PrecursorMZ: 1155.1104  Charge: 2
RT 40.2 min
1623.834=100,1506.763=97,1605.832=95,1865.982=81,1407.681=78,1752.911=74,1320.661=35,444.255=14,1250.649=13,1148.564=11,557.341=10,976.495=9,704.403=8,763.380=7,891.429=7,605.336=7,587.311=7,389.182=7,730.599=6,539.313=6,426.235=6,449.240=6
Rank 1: GSTVVLFVVSATEKQWQSSQK (0.99)
Formula: C103H165N27O33; Monoisotopic mass: 2308.2063 Da; Mass error: -0.0 ppm; Explained intensity: 78%; Bond coverage: 10 of 20; From protein: PsbP domain-containing protein 6, chloroplastic (PPD6, Q9LXX5); Protein's organism: Arabidopsis thaliana; Order not shown by the fragments: G1-V5, A11-T12, E13-K14, W16-Q17, S18-K21
Fragment annotation:
  426.235 b5-H2O
  444.255 b5
  449.240 y4
  539.313 b6-H2O
  557.341 b6
  704.403 b7
  763.380 y6
  891.429 y7
  1148.564 y9
  1320.661 y11
  1407.681 y12
  1506.763 y13
  1605.832 y14
  1752.911 y15
  1865.982 y16

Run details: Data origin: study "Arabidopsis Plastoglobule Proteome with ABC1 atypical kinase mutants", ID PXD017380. The biological material was derived from Arabidopsis thaliana. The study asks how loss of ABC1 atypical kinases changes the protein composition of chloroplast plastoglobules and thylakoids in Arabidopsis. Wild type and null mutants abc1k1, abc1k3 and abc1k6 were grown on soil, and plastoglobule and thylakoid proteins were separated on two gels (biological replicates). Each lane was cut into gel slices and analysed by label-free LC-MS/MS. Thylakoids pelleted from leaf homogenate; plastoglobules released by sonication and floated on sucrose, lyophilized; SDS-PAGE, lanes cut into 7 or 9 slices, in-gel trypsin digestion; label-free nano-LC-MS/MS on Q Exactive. Sample conditions: strain: Col-0; time: 2.5 weeks growth; medium: soil, 16 hour photoperiod. The protein sample was treated with trypsin for digestion. Acquisition was done on Q Exactive.